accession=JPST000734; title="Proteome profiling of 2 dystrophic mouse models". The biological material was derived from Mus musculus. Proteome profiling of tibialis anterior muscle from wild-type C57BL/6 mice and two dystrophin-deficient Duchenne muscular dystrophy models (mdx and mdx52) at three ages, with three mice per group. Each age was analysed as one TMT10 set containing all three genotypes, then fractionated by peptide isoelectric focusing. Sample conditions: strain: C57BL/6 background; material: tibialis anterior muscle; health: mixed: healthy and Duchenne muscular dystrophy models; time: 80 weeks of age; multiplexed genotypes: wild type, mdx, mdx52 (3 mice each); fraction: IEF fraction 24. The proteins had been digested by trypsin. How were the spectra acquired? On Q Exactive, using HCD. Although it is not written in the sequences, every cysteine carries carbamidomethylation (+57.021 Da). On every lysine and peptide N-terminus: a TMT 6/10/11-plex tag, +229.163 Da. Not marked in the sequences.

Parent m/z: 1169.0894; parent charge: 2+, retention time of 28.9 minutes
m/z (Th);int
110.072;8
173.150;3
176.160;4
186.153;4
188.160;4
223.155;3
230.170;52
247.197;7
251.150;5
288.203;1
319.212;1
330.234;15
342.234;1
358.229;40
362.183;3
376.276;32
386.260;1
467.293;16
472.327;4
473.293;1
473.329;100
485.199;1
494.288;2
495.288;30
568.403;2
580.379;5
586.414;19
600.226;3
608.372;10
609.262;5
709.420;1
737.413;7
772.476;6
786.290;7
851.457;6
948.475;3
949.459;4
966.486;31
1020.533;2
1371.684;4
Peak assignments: 376.276 y1 +K, 473.329 y2 +P, 586.414 y3 +I, 772.476 y5 +AD, 1371.684 y11, 358.229 b1 +Q, 495.288 b2 +H, 608.372 b3 +L, 737.413 b4 +E, 851.457 b5 +N, 966.486 b6 +D, 568.403 y3-H2O, 948.475 b6-H2O, 949.459 b6-NH3, 330.234 a1, 467.293 a2, 580.379 a3, 709.420 a4, 223.155 internal HL-CO, 251.150 internal HL, 485.199 internal PGSNE, 600.226 internal PGSNED, 110.072 H immonium, 230.170 tag ion
Putative peptide: QHLENDPGSNEDADIPK
Chance of being right: 99%
Could also be: none close
Mass error: -0.3 ppm; Matched intensity: 89%; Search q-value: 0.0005; From protein: Thioredoxin-like protein 1 (Txnl1, Q8CDN6); Residues: 105-121